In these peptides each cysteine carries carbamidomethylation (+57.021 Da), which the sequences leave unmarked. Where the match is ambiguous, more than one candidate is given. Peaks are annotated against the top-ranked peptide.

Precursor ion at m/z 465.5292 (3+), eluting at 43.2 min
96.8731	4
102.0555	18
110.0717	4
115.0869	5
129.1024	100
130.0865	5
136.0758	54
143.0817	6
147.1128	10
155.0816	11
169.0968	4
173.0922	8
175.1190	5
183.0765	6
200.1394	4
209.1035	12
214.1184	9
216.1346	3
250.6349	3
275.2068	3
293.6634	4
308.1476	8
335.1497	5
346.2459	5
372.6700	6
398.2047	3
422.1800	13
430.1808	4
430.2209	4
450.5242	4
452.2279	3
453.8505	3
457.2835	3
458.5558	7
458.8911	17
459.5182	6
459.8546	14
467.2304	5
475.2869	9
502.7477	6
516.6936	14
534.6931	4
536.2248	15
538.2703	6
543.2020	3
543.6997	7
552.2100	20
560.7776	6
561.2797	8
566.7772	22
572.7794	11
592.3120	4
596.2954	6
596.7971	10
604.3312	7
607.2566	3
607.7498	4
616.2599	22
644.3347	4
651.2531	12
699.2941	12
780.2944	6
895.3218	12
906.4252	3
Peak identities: 175.12 [y1 +R]; 335.15 [y2 +C]; 422.18 [y3 +S]; 536.22 [y4 +N]; 651.25 [y5 +D]; 780.29 [y6 +E]; 895.32 [y7 +D]; 516.69 [y8++ +H]; 552.21 [y9++ +A]; 616.26 [y10++ +K]; 250.63 [b4++]; 308.15 [b5++ +D]; 372.67 [b6++ +E]; 430.18 [b7++ +D]; 543.20 [y9-H2O++]; 543.70 [y9-NH3++]; 607.26 [y10-H2O++]; 607.75 [y10-NH3++]; 459.85 [parent-NH3+++]; 452.23 [KAHD internal]; 102.06 [Imm-E]; 110.07 [Imm-H]; 136.08 [Imm-Y]
Possible peptides:
- YKAHDEDNSCR (99%)
Modified residues: only the fixed ones
Formula: C55H83N19O22S
Precursor mass error: -1.7 ppm
Intensity explained: 41%
Bonds covered: 10 of 10
Residues whose order the peaks leave open: none

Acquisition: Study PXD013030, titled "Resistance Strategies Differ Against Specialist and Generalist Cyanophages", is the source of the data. Experimental condition: organism: Synechococcus; treatment: cyanophage infection. Proteolysis: trypsin. Mass spectrometer: Q Exactive. Fragmentation method: HCD.